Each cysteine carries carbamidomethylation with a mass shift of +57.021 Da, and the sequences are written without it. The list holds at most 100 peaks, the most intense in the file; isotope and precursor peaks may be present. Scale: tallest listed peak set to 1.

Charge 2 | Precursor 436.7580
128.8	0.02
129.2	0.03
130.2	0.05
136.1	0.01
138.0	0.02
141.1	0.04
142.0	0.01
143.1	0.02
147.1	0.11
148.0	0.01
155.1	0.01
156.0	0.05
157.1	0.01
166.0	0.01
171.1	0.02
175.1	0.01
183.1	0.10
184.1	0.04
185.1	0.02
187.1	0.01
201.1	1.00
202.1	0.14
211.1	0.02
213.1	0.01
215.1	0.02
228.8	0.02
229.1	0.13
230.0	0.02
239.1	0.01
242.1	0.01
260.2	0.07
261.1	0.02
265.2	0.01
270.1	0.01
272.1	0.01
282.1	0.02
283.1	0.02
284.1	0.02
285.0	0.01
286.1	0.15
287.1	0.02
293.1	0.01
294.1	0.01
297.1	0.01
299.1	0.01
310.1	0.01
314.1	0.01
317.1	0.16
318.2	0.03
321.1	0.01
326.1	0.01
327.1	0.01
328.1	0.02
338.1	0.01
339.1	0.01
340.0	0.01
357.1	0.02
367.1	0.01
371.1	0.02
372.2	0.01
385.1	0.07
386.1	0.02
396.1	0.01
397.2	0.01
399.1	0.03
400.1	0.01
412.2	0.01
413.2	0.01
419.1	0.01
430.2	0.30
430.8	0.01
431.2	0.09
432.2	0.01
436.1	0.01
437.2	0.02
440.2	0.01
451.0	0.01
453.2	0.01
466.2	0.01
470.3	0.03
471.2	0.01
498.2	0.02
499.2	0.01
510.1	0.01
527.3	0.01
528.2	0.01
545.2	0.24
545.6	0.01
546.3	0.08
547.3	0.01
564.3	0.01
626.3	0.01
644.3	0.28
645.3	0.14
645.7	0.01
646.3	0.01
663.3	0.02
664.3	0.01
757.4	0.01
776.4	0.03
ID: DLVDLGLK (99%)
Mods: none
Molecular formula: C39H69N9O13
Intensity explained: 57%
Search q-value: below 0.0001
Protein match: Carbamoyl phosphate synthase large chain (carB, Q110M4)
Taxon: Trichodesmium erythraeum
Precursor neutral mass: 871.501 Da
Peak annotations: y1 = 147.1, a2 = 201.1, b2 = 229.1, y2 = 260.2, y3 = 317.1, y4 = 430.2, y5 = 545.2, y6 = 644.3, y6 iso1 = 645.3

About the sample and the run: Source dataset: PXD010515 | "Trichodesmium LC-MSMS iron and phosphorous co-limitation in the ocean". Material from Trichodesmium erythraeum IMS101 was analysed. Sample details: strain: IMS101. enzyme=trypsin. The instrument used was Orbitrap Fusion. Fragment tolerance: 0.5 m/z.